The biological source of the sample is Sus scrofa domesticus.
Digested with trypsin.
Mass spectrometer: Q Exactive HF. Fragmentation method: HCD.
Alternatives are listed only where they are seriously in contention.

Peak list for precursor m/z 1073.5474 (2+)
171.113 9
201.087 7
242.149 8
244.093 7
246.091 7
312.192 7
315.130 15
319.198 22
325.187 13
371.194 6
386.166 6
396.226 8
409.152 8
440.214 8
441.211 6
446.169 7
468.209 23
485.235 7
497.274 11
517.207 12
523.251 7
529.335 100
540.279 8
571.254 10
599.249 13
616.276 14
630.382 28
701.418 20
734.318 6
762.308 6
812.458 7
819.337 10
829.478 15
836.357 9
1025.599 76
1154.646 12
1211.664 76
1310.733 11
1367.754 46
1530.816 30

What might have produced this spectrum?
VAAENMYGVGEPVQATPITAK
Estimated probability: 99%
Also possible: none

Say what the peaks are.
319.198: y3 | 529.335: y5 | 630.382: y6 | 701.418: y7 | 829.478: y8 | 1025.599: y10 | 1154.646: y11 | 1211.664: y12 | 1310.733: y13 | 1367.754: y14 | 1530.816: y15 | 171.113: b2 | 242.149: b3 | 371.194: b4 | 485.235: b5 | 616.276: b6 | 836.357: b8 | 812.458: y8-NH3 | 468.209: b5-NH3 | 599.249: b6-NH3 | 762.308: b7-NH3 | 819.337: b8-NH3 | 201.087: internal AE | 244.093: internal EN | 246.091: internal NM | 312.192: internal TPI | 315.130: internal AEN | 325.187: internal PVQ | 386.166: internal AAEN | 396.226: internal PVQA | 409.152: internal NMY | 446.169: internal AENM | 497.274: internal PVQAT

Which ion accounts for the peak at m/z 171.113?
The ion b2 accounts for m/z 171.113: the first 2 residues (VA), charge 1+.